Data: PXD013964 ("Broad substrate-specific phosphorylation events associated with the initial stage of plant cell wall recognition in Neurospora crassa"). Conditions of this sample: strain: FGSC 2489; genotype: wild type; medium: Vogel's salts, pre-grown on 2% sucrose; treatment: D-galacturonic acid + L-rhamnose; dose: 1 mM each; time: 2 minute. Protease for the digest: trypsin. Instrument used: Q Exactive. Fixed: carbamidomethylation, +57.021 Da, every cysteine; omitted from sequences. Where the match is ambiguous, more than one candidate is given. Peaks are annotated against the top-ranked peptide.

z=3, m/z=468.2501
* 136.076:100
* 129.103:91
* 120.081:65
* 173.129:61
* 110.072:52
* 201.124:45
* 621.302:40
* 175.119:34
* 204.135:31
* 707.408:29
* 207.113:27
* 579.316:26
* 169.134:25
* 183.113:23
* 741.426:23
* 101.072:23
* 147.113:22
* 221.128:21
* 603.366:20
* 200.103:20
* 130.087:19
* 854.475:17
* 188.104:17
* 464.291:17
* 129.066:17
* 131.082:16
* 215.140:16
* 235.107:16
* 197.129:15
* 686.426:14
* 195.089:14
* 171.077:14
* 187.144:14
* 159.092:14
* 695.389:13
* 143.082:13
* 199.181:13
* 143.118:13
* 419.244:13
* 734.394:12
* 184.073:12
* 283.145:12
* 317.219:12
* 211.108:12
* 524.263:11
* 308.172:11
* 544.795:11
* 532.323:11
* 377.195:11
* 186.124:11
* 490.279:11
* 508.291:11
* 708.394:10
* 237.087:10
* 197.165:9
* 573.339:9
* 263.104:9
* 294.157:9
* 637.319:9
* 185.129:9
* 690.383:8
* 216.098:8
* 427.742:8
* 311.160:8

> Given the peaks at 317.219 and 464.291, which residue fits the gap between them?
The gap equals 147.072 and corresponds to phenylalanine (F), which has a residue mass of 147.068.

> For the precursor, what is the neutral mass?
1401.728 Da. Working: subtract the proton mass 1.00728 from the m/z, then multiply by 3.

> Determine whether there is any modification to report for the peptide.
No, none to report.

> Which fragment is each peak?
ion	m/z
y1 +K	147.113
y2 +G	204.135
y3 +L	317.219
y4 +F	464.291
y5 +D	579.316
y6 +K	707.408
y7 +F	854.475
y7++	427.742
y9++ +AY	544.795
b2 +NT	216.098
y1-H2O	129.103
y1-NH3	130.087
y2-H2O	186.124
y6-NH3	690.383
a2	188.104
imm(F)	120.081
imm(Y)	136.076

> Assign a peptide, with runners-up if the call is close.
{"NTVAYFKDFLGK": "99%"}

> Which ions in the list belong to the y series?
y1, y2, y3, y4, y5, y6, y7 and y9.

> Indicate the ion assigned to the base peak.
m/z 136.076 represents imm(Y), namely the immonium ion of tyrosine.